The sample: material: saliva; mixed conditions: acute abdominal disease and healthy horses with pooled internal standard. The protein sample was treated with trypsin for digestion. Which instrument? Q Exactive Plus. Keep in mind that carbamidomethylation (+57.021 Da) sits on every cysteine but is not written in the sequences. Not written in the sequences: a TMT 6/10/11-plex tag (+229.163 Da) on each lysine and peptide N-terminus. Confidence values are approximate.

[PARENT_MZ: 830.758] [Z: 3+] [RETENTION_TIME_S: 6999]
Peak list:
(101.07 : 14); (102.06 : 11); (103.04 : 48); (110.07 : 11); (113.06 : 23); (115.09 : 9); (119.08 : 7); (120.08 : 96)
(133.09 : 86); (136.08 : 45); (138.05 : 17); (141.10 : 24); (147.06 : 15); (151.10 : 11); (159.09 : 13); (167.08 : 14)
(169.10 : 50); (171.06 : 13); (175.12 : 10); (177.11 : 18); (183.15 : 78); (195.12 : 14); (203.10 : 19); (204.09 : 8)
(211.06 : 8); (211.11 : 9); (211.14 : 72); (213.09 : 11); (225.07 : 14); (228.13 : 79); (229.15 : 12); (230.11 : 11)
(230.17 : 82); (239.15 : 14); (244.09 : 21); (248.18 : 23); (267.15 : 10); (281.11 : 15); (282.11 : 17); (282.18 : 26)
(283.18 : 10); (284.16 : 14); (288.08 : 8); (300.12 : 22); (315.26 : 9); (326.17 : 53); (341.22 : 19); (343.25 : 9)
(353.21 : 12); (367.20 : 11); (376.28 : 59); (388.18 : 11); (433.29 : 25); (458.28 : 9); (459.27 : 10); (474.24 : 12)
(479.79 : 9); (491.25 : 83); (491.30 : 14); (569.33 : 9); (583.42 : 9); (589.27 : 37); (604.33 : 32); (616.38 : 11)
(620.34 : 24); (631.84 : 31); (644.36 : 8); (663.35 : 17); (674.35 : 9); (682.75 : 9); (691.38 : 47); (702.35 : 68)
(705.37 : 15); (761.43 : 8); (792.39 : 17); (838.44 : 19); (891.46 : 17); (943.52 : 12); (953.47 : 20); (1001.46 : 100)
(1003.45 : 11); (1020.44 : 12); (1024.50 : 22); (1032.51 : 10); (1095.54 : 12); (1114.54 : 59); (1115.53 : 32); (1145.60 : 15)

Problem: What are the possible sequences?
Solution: EDDLPSDLPALAADFAEDK, probability 99%

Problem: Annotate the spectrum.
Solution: 376.28 -> y1, 491.30 -> y2, 620.34 -> y3, 691.38 -> y4, 838.44 -> y5, 953.47 -> y6, 1024.50 -> y7, 1095.54 -> y8, 474.24 -> b2, 589.27 -> b3, 702.35 -> b4, 1001.46 -> b7, 1114.54 -> b8, 674.35 -> y4-NH3, 631.84 -> y10-NH3^2, 282.11 -> internal PSD-H2O, 282.18 -> internal LPA, 300.12 -> internal PSD, 326.17 -> internal DLP, 353.21 -> internal PALA, 102.06 -> imm. E, 120.08 -> imm. F, 230.17 -> intact tag

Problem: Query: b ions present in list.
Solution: b2, b3, b4, b7 and b8.

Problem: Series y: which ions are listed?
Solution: y1, y2, y3, y4, y5, y6, y7 and y8.